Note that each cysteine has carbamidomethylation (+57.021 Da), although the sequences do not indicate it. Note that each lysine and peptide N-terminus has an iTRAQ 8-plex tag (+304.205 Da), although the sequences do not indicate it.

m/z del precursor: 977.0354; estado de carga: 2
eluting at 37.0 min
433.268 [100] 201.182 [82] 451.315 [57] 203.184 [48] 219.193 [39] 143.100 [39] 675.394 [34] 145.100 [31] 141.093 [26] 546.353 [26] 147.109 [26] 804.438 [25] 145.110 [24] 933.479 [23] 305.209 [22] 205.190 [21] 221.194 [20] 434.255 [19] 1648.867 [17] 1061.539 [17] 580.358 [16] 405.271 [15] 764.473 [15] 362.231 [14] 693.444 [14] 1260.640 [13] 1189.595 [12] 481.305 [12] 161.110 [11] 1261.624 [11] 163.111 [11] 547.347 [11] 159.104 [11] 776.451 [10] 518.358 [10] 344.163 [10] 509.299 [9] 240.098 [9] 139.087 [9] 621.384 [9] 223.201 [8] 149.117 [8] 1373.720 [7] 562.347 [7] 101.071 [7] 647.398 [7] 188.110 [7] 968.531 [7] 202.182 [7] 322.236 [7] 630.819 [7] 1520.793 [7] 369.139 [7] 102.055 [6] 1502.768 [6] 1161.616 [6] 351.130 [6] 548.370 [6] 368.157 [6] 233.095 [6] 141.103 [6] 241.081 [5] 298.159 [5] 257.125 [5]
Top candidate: QLEEEQQALQ[+0.9840]K
Certainty: secure
Lower-ranked matches: none found
Chemical formula: C70[13C]14H141N21[15N]2O29; Calculated monoisotopic mass: 1952.0676 Da; Mass error: -5.8 ppm; Intensity explained: 42%; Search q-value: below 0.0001; Organism: Homo sapiens
Fragment ions: 101.07: imm(Q) | 102.06: imm(E) | 305.21: whole tag | 405.27: a1 | 433.27: b1 | 451.32: y1 | 518.36: a2 | 546.35: b2 | 562.35: y2-18 | 580.36: y2 | 647.40: a3 | 675.39: b3 | 693.44: y3 | 764.47: y4 | 804.44: b4 | 933.48: b5 | 968.53: parent-17^2 | 1061.54: b6 | 1189.60: b7 | 1260.64: b8 | 1373.72: b9 | 1502.77: b10 | 1520.79: y10

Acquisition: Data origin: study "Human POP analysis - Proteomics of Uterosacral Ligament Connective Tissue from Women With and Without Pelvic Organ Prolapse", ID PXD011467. The analysed material came from Homo sapiens. Enzymatic digestion was performed using trypsin. Measurements were performed with Q Exactive as the instrument.